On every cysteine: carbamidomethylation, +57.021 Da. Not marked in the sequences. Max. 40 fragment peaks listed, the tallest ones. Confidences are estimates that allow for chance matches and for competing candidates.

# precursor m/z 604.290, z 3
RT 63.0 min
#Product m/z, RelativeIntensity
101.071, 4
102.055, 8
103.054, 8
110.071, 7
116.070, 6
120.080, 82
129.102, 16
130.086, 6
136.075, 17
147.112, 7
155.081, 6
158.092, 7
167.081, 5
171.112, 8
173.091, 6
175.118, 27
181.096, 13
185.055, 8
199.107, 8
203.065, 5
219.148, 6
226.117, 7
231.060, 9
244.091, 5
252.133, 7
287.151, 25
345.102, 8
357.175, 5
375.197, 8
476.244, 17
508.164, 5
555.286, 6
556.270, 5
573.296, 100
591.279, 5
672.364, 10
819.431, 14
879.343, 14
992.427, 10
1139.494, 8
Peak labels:
m/z 102.055: Imm-E
m/z 120.080: Imm-F
m/z 136.075: Imm-Y
m/z 155.081: internal TA-H2O
m/z 158.092: y1-NH3
m/z 171.112: internal PT-CO
m/z 173.091: internal TA
m/z 175.118: y1
m/z 181.096: internal PT-H2O
m/z 199.107: internal PT
m/z 203.065: a2
m/z 231.060: b2
m/z 244.091: internal NE
m/z 287.151: y5 2+
m/z 345.102: b3
m/z 357.175: internal NEL
m/z 375.197: y3
m/z 476.244: y4
m/z 508.164: b4
m/z 555.286: y5-H2O
m/z 556.270: y5-NH3
m/z 573.296: y5
m/z 672.364: y6
m/z 819.431: y7
m/z 879.343: b7
m/z 992.427: b8
m/z 1139.494: b9
Putative peptide: DDNYKNELFVPTAER
Conf.: 99%
Modifications: none | Share of listed intensity explained: 83% | Backbone bonds with an ion: 10 of 14 | Order taken from the database: K5-E7, A13-E14

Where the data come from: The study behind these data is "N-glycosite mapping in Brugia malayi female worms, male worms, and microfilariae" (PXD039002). Source species: Brugia malayi. For digestion, trypsin was used. Spectra were recorded on Q Exactive using HCD fragmentation.